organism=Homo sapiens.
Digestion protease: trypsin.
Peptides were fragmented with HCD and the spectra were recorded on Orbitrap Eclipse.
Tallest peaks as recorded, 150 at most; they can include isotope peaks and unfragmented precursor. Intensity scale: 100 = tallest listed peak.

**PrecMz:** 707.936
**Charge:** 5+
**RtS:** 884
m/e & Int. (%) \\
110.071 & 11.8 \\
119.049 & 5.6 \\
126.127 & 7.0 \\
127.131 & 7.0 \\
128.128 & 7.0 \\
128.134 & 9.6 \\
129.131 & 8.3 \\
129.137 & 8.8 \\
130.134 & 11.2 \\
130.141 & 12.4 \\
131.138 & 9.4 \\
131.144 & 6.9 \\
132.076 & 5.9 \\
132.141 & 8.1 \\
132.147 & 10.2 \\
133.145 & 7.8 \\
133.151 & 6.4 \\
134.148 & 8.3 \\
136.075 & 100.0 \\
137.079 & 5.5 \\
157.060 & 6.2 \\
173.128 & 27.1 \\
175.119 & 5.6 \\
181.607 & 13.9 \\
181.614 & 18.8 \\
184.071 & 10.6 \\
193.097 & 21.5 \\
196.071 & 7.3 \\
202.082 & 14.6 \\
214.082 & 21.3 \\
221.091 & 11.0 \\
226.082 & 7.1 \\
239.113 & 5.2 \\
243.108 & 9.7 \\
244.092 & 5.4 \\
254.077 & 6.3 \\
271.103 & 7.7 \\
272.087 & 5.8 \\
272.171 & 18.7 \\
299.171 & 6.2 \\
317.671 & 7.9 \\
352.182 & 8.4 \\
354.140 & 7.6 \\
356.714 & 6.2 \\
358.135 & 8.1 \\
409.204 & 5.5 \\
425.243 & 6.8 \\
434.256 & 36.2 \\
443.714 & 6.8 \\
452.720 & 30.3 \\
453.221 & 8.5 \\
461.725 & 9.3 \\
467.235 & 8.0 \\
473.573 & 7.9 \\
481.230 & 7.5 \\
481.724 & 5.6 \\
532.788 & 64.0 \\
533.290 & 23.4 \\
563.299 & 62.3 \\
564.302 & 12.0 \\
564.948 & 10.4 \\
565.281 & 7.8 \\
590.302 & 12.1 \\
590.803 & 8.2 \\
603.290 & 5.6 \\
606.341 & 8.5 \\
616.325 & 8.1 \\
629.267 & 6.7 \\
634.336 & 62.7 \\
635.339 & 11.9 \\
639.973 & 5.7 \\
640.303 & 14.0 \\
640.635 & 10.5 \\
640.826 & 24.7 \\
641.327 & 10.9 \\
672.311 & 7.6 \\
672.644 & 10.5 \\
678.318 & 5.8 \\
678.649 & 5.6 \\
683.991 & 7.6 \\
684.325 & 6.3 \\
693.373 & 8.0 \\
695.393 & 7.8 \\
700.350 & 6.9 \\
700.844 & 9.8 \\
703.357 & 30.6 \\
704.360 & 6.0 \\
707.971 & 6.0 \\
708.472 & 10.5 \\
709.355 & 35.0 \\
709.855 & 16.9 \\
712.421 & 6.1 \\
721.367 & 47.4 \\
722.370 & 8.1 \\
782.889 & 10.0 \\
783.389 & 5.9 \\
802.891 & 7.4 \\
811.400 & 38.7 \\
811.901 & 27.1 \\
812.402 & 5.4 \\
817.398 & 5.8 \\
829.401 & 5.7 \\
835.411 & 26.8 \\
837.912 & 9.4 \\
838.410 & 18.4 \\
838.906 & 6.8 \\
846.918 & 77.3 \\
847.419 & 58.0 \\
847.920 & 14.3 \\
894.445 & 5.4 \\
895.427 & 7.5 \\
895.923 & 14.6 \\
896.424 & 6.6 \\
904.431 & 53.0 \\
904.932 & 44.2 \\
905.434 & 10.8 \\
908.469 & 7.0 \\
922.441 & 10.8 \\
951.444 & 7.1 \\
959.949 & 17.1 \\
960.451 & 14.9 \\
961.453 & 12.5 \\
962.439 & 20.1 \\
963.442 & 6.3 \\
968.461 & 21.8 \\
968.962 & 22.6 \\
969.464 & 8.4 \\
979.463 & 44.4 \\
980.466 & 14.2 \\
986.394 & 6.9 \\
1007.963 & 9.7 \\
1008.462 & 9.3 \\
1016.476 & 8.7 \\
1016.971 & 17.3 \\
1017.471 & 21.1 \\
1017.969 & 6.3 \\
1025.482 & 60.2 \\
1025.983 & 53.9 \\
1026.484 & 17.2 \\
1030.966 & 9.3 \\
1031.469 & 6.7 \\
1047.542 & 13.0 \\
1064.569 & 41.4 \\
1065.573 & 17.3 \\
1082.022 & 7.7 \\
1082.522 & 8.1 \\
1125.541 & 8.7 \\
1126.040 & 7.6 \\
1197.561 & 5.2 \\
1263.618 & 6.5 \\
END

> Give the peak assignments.
immonium H = 110.071, reporter = 126.127, reporter = 127.131, reporter = 128.128, reporter = 128.134, reporter = 129.131, reporter = 129.137, reporter = 130.134, reporter = 130.141, reporter = 131.138, reporter = 131.144, reporter = 132.141, reporter = 132.147, reporter = 133.145, reporter = 133.151, reporter = 134.148, immonium Y = 136.075, immonium Y iso1 = 137.079, y1 = 175.119, SN-H2O internal = 184.071, GY-CO internal = 193.097, SN internal = 202.082, GY internal = 221.091, HT internal = 239.113, NQ internal = 243.108, QD internal = 244.092, y2 = 272.171, HTN(+0.98) internal = 354.140, y6++ = 356.714, NQD internal = 358.135, y7++ = 425.243, b1 = 434.256, y10++ = 532.788, y10++ iso1 = 533.290, b2 = 563.299, b2 iso1 = 564.302, y16+++ = 564.948, y16+++ iso1 = 565.281, y11++ = 590.302, y11++ iso1 = 590.803, y17+++ = 603.290, a3 = 606.341, b3-H2O = 616.325, b3 = 634.336, b3 iso1 = 635.339, y12++ = 640.826, y12++ iso1 = 641.327, y19+++ = 683.991, y19+++ iso1 = 684.325, a4 = 693.373, y6-NH3 = 695.393, y13-H2O++ = 700.350, y13-NH3++ = 700.844, b4-H2O = 703.357, b4-H2O iso1 = 704.360, y6 = 712.421, b4 = 721.367, b4 iso1 = 722.370, y14++ = 782.889, y14++ iso1 = 783.389, y15-NH3++ = 802.891, y15++ = 811.400, y15++ iso1 = 811.901, y15++ iso2 = 812.402, b5-H2O = 817.398, b5 = 835.411, y16-H2O++ = 837.912, y16-NH3++ = 838.410, y16-NH3++ iso1 = 838.906, y16++ = 846.918, y16++ iso1 = 847.419, y16++ iso2 = 847.920, a6 = 894.445, y17-H2O++ = 895.427, y17-NH3++ = 895.923, y17-NH3++ iso1 = 896.424, y17++ = 904.431, y17++ iso1 = 904.932, y17++ iso2 = 905.434, b6 = 922.441, y18-NH3++ = 959.949, y18-NH3++ iso1 = 960.451, b7-NH3 = 962.439, b7-NH3 iso1 = 963.442, y18++ = 968.461, y18++ iso1 = 968.962, y18++ iso2 = 969.464, b7 = 979.463, b7 iso1 = 980.466, y19-H2O++ = 1016.476, y19-NH3++ = 1016.971, y19-NH3++ iso1 = 1017.471, y19-NH3++ iso2 = 1017.969, y19++ = 1025.482, y19++ iso1 = 1025.983, y19++ iso2 = 1026.484, y10-NH3 = 1047.542, y10 = 1064.569, y10 iso1 = 1065.573, y20++ = 1082.022, y20++ iso1 = 1082.522, y21++ = 1125.541, y21++ iso1 = 1126.040, y23++ = 1197.561, y12-NH3 = 1263.618

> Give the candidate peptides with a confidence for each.
(+304.21)-EEASNSGYGSSINQDAGFHTN(+0.98)GTGHGNLRPR (prob. 0.99)

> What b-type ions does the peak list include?
b1, b2, b3, b4, b5, b6 and b7.

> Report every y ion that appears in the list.
y1, y2, y6, y7, y10, y11, y12, y14, y15, y16, y17, y18, y19, y20, y21 and y23.